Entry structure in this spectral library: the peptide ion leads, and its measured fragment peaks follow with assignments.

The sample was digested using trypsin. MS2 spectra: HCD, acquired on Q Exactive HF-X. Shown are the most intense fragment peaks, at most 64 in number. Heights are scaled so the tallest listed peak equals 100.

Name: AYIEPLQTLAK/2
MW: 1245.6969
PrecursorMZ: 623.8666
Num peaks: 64
101.073 5 imm(Q)
120.083 40
129.104 13 y1-H2O
130.088 5 y1-NH3
136.078 49 imm(Y)
143.120 71
147.115 14 y1
157.136 7 internal LA-CO
171.115 50
173.131 10
175.122 8
185.132 5 internal LA
186.090 8
191.121 12
197.131 5 internal TL-H2O
199.184 13
201.091 5
201.126 9 y2-NH3
207.116 74 a2
215.142 22 internal TL
218.153 7 y2
219.116 6
227.179 7
235.111 86 b2
242.153 15 internal LQ
243.137 27 internal IE
249.163 9 internal YI-CO
254.154 9
258.112 12
272.164 8 y5-NH3++
276.135 7
277.160 5 internal YI
288.208 6
339.207 11 internal PLQ
348.197 22 b3
363.192 6
385.748 30 y7++
432.288 11 y4
518.301 7
535.336 5
542.315 7
553.347 5
560.350 7 y5
617.375 6
673.435 7 y6
745.432 7
746.436 10
770.488 100 y7
791.411 5
792.423 17
857.465 6
874.474 11
875.479 23
881.525 14 y8-H2O
891.494 8
899.532 33 y8
970.548 6
974.547 8
983.498 22
1005.543 8
1012.617 24 y9
1021.514 12
1075.595 5
1076.574 15
Posterior probability: 0.99

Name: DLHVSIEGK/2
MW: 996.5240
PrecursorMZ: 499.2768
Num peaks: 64
101.073 17
104.055 54
106.051 27
110.073 73 imm(H)
120.083 12
127.089 8
129.104 75 y1-H2O
130.088 36 y1-NH3
147.115 65 y1
159.115 8
174.061 9
175.122 53
182.048 21
186.126 17 y2-H2O
187.110 12 y2-NH3
199.075 9
201.072 11
201.126 46 a2
204.137 79 y2
209.143 14 internal HV-CO
219.083 12
237.138 19 internal HV
244.096 8
246.185 19
247.078 9
251.154 10 internal LH
260.201 12
262.142 9
286.192 8
315.171 18 y3-H2O
333.182 17 y3
348.172 18 b3-H2O
366.182 76 b3
373.140 10
377.230 10
378.229 11
379.225 10
385.219 100 y7++
437.259 8 a4
441.763 14 y8++
465.252 21 b4
468.234 10
475.298 8
482.320 20
486.224 9
487.229 10
492.316 7
533.301 49 y5
534.291 12
552.287 18 b5
566.303 11
621.364 8
622.365 16
632.371 56 y6
647.361 10 b6-H2O
731.395 9
733.394 10
737.395 18
748.418 10
750.423 12
769.431 23 y7
794.417 8 b7
863.450 17
865.451 34
Posterior probability: 0.99

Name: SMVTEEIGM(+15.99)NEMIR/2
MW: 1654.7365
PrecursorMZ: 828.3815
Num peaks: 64
120.083 47
136.078 67
143.084 15
171.152 14
175.121 48 y1
181.099 19
185.167 32
191.088 36 a2
199.147 10
201.126 19
213.163 16
219.083 87 b2
219.152 83
231.100 13
247.147 91
258.113 10
270.184 10
275.106 10
283.148 12
288.207 14 y2
292.133 49
309.185 21
318.153 30 b3
328.192 23
360.146 30 internal TEE
385.261 87
401.190 14 b4-H2O
410.214 14
419.196 17
421.178 11
439.203 9
459.217 11 internal VTEE
486.311 70
512.227 9
530.232 11 b5-H2O
614.813 17
615.357 55
659.279 15 b6-H2O
662.341 13 y5
677.294 16 b6
687.832 14
705.349 18
728.440 34
802.398 41 y7-CH4SO
809.379 16 y6
866.398 100 y7
875.479 17
915.479 15 y8-CH4SO
925.529 19
979.483 47 y8
989.521 51
1044.535 13 y9-CH4SO
1054.561 30
1055.550 12
1108.528 36 y9
1118.565 60
1173.561 11
1182.623 17
1237.573 24 y10
1246.627 33
1274.620 14 y11-CH4SO
1338.619 37 y11
1345.685 15
1409.686 26
Posterior probability: 0.85
Not ruled out: SMVTEEIGMNEM(+15.99)IR: 0.05

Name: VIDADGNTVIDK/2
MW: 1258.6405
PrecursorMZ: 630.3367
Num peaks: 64
129.104 12 y1-H2O
130.088 4 y1-NH3
136.078 11
147.115 12 y1
159.078 5
170.062 7
171.152 10
185.168 100 a2
199.147 4
201.126 4
207.115 5
212.106 15
213.163 27 b2
229.120 5
244.133 6 y2-H2O
260.201 5
262.144 9 y2
283.144 27
289.137 6
300.924 4
317.133 7
328.192 15 b3
329.150 5
335.143 3
347.234 11
348.237 12
352.166 13
353.170 14
370.178 27
371.180 34
375.229 9 y3
394.214 5
395.218 9
414.150 6
418.273 9
419.275 15
431.178 7
438.258 4
449.228 4
455.267 5
456.271 12
465.253 13
466.255 41
467.242 6
474.299 4 y4
483.263 8
484.267 24
502.209 13
502.280 5
532.316 3
533.319 10
595.337 5
603.267 4
612.365 28
613.354 9
655.280 5
656.267 4
680.857 5
746.417 14 y7
861.443 14 y8
932.481 15 y9
1029.491 4 y10-H2O
1047.510 67 y10
1160.593 4 y11
Posterior probability: 0.99

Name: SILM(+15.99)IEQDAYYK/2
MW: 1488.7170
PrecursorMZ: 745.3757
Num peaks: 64
110.073 9
120.083 13
126.093 9
129.104 24 y1-H2O
130.088 15 y1-NH3
136.077 25 imm(Y)
147.115 39 y1
173.131 99 a2
175.122 12
180.104 61
183.116 8 b2-H2O
185.167 47
199.183 18 internal IL-CO
201.126 100 b2
213.163 56
227.178 22 internal IL
228.138 15
229.122 17
233.136 10 internal LM(+15.99)-CO
244.104 16
261.130 51 internal LM(+15.99)
310.181 26 y2
314.211 38 b3
315.172 9
326.250 9
374.217 9 internal ILM(+15.99)
400.264 9
402.210 9
428.261 8
443.242 9 b4-H2O
461.249 28 b4
473.248 18 y3
543.373 9
544.287 18 y4
588.771 12 y9++
613.322 12 y10-CH4SO++
626.371 9
645.318 16 y10++
659.314 13 y5
713.372 19 precursor-CH4SO++
728.423 13
763.370 22
770.342 9 y6-NH3
787.372 19 y6
812.515 12
862.445 11
903.495 17
916.416 61 y7
919.463 29
949.483 18
1029.504 82 y8
1050.501 10
1058.655 12
1062.571 14
1063.542 10
1112.542 20 y9-CH4SO
1163.601 9
1164.551 12
1165.574 9
1176.542 39 y9
1225.619 15
1262.665 8
1277.641 11
1289.629 18 y10
Posterior probability: 0.99

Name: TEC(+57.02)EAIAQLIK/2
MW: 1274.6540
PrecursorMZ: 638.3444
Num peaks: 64
101.073 5 imm(Q)
102.057 6 imm(E)
120.083 25
129.104 32 y1-H2O
130.088 13 y1-NH3
133.045 50 imm(C(cam))
140.073 15
147.115 31 y1
157.100 7
157.136 11 internal AI-CO
168.068 13
171.152 52
175.121 5
185.095 15
185.131 6 internal AI
199.074 6
199.147 31
199.182 7
200.106 7 internal AQ
200.142 7
203.105 100 a2
213.090 5 b2-H2O
228.137 6
231.101 67 b2
251.125 12
260.200 18 y2
262.089 16 internal EC(+57.02)-CO
272.072 7 internal EC(+57.02)-H2O
290.085 33 internal EC(+57.02)
294.186 11
300.123 6
313.191 17 internal IAQ
346.216 5
361.123 31 internal C(+57.02)EA
373.287 16 y3
391.133 15 b3
401.116 6
426.274 7 internal IAQL
429.170 5
442.281 6
472.159 7
474.210 7 internal C(+57.02)EAI
497.313 7
501.347 15 y4
514.290 11 y9-H2O++
520.176 6 b4
523.297 16 y9++
572.385 58 y5
573.201 6 b5-H2O
591.211 8 b5
626.360 6
629.337 5 precursor-H2O++
673.306 7
684.333 8
685.471 44 y6
706.346 5
756.509 68 y7
786.394 9
799.358 23
840.505 5
885.554 41 y8
930.400 17
1045.586 66 y9
1077.471 33
Posterior probability: 0.99